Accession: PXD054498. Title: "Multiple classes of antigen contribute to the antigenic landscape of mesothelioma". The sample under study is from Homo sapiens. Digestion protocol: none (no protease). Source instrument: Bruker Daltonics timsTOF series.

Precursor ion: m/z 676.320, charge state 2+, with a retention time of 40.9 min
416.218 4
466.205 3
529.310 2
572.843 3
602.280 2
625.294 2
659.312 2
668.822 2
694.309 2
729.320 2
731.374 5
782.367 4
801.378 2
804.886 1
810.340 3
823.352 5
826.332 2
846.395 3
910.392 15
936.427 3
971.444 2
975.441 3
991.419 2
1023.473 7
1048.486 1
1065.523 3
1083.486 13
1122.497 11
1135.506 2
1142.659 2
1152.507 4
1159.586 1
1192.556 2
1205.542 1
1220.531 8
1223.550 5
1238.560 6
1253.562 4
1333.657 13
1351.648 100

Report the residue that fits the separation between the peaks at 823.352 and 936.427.
For a gap of 113.075, the match is leucine or isoleucine (L/I), with residue mass 113.084.

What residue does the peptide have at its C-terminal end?
Leucine or isoleucine (L/I)

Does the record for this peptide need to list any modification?
No modification to report.

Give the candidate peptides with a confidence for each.
* KTFEDSDLFHL (99%)

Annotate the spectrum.
416.218: y3
529.310: y4
731.374: y6
846.395: y7
975.441: y8
1122.497: y9
1223.550: y10
823.352: b7
936.427: b8
1083.486: b9
1220.531: b10
1205.542: y10-H2O
602.280: b10-NH3++
1192.556: a10
1351.648: parent
Further peaks fit a co-eluting peptide: VTEITDDLHFY, 2+, precursor 676.82. Ions: y3 466.205, b6 659.312, y5 694.309, y7 910.392, y8 1023.473, y9 1152.507, y10 1253.562